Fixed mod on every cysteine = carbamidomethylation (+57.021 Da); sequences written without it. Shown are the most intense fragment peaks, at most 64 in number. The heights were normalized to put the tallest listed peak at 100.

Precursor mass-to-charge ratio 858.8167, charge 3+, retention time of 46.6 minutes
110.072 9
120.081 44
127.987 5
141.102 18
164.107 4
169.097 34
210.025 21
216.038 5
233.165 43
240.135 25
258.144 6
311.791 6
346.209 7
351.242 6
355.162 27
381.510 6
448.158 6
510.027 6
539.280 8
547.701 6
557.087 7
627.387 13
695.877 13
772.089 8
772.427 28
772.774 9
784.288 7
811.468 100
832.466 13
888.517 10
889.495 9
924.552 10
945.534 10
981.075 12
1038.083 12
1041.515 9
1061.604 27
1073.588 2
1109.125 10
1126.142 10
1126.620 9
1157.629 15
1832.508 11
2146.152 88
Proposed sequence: FLPAADALLEM(ox)IVLHLPSPAIAQK
Est. probability: 0.90
Modifications: oxidation on M11; Formula: C120H196N28O32S; Calculated monoisotopic mass: 2573.4291 Da; Mass error: -0.3 ppm; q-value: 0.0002
Fragment assignments: immonium H at 110.072, immonium F at 120.081, internal PA-28 at 141.102, internal PA at 169.097, a2 at 233.165, internal PAA at 240.135, y2-17 at 258.144, y3 at 346.209, internal PAAD at 355.162, internal PAADAL at 539.280, y6 at 627.387, y8 at 811.468, y16^2 at 888.517, y9 at 924.552, y19^2 at 1038.083, y10 at 1061.604, y20^2 at 1073.588, y21^2 at 1109.125, y22^2 at 1157.629, y20 at 2146.152

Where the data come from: Sample: Acanthamoeba castellanii str. Neff. Proteomic identification of cyst wall proteins of Acanthamoeba castellanii from purified mature cyst walls. Biological replicates were digested in solution or in gel with trypsin or chymotrypsin and analysed by LC-MS/MS to identify lectin families. Conditions of this sample: strain: Neff; material: purified mature cyst walls. Protease: trypsin.